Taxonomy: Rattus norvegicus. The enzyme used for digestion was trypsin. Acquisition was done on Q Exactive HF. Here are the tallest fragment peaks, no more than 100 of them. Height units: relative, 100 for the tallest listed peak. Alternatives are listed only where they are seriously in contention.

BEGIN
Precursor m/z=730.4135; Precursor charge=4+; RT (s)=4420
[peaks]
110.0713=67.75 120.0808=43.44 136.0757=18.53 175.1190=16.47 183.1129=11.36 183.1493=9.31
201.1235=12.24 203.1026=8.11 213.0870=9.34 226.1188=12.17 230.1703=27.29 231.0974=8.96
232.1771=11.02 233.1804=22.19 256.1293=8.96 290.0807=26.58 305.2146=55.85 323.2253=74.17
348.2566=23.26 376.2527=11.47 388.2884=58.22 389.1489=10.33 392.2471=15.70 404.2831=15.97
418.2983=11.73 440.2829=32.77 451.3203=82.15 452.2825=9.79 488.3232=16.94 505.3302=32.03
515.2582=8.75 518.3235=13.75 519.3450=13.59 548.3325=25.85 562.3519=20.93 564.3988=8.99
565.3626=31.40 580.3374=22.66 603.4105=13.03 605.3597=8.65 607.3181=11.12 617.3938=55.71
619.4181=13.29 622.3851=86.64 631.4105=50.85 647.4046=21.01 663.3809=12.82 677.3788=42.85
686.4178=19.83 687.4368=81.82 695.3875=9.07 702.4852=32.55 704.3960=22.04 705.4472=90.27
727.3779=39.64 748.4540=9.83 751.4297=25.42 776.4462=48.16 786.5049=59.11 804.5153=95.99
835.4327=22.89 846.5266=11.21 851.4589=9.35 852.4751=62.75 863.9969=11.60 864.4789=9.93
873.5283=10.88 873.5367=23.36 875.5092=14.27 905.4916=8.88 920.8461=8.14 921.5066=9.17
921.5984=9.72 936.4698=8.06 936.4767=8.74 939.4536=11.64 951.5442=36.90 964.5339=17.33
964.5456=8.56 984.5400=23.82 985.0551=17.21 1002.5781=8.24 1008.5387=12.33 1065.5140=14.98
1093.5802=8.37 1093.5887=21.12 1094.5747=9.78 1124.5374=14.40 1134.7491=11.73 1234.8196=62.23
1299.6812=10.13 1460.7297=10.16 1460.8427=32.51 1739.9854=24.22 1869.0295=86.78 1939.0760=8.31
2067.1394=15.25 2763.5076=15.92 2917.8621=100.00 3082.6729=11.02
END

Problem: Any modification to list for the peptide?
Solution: Yes, the peptide bears a TMTpro tag on the N-terminus, carbamidomethylation on C6, a TMTpro tag on K10 and a TMTpro tag on K18.

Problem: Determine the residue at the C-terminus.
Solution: Lysine, K.

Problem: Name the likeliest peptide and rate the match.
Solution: (+304.21)-SLLSVC(+57.02)EVDK(+304.21)EVVTEGNK(+304.21)
How sure: high
Could also be: n/a

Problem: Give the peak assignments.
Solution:
b5	804.52
b4	705.45
b11	1869.03
y3	622.39
y1	451.32
b4-H2O	687.44
y5	852.48
b5-H2O	786.50
tag ion	305.21
int. EVDK(+304.21)	776.45
int. DK(+304.21)E	677.38
y6	951.54
b2	505.33
y2	565.36
y2-NH3	548.33
y4	751.43
b10	1739.99
b7	1093.59
int. VDK(+304.21)	647.40
b1	392.25
y10++	864.00
int. VC(+57.02)E	389.15
y3-NH3	605.36
b6	964.55

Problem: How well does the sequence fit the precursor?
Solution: Calc. m/z 730.4136, error -0.1 ppm.

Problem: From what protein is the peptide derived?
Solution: Dystonin (Dst, A0A8I5ZQD4), residues 5113 to 5130 (shared; other genes: 1).